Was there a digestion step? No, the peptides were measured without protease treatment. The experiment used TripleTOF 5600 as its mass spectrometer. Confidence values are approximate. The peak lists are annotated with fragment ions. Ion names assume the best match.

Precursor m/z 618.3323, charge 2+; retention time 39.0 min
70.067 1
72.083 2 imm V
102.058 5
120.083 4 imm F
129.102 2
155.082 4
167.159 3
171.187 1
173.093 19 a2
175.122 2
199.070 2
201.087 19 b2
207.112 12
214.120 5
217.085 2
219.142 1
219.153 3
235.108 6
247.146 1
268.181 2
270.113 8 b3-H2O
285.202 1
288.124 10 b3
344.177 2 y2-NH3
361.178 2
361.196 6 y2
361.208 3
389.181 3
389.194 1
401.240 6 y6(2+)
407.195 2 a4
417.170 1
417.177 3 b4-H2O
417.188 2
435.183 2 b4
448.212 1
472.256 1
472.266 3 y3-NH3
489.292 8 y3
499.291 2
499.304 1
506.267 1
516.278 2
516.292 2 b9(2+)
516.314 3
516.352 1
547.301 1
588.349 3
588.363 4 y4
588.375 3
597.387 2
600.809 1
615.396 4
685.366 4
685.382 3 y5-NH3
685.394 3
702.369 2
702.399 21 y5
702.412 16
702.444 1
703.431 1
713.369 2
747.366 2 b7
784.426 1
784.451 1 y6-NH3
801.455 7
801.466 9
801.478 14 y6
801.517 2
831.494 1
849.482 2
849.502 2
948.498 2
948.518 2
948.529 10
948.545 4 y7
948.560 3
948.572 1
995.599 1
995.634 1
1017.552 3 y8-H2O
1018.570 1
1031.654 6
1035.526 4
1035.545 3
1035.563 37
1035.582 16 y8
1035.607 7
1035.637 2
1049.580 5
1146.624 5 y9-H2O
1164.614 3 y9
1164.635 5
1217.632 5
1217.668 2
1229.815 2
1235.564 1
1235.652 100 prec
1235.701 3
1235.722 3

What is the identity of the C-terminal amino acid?
That is tryptophan (W).

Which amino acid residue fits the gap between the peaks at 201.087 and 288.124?
The residue mass of serine (S) is 87.032, which matches the gap of 87.037.

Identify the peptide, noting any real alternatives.
AESFVNVKRW
ID confidence: 0.99

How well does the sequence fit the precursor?
Error in ppm: +3.4 (calculated m/z 618.3302).

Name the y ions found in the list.
y2, y3, y4, y5, y6, y7, y8 and y9.

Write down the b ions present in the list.
b2, b3, b4, b7 and b9.

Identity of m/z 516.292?
m/z 516.292: b9(2+), the first 9 residues (AESFVNVKR), charge 2+.